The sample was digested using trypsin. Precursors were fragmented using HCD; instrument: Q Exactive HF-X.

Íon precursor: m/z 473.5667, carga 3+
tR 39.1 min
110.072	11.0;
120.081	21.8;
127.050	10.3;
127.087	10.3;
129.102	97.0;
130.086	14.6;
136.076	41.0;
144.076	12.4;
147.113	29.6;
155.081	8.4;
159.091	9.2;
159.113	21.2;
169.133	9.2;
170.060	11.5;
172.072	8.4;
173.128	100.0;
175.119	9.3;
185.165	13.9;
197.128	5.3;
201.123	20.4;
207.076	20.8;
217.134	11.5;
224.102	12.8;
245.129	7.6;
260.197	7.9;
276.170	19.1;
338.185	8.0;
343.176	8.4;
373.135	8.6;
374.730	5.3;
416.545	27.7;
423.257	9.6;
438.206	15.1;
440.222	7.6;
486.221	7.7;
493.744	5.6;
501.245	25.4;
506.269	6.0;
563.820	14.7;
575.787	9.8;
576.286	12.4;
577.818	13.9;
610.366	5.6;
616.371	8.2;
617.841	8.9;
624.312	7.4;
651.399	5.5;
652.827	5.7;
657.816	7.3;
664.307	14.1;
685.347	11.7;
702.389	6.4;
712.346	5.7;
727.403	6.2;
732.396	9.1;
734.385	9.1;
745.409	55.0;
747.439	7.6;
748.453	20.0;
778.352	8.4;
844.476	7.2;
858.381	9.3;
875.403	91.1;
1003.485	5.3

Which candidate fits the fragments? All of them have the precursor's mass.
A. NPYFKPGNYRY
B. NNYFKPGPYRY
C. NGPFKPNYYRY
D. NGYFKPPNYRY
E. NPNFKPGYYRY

C; NGPFKPNYYRY. b and y ion matches: 3 for A, 3 for B, 10 for C, 6 for D and 4 for E.

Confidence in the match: high, 99%
Fragment ions: 338.185 y2 | 501.245 y3 | 664.307 y4 | 778.352 y5 | 875.403 y6 | 438.206 y6²⁺ | 575.787 y8²⁺ | 624.312 y9²⁺ | 416.545 y9³⁺ | 652.827 y10²⁺ | 172.072 b2 | 858.381 y6-NH3 | 493.744 y7-NH3²⁺ | 144.076 a2 | 120.081 F immonium | 136.076 Y immonium | 576.286 y8²⁺+i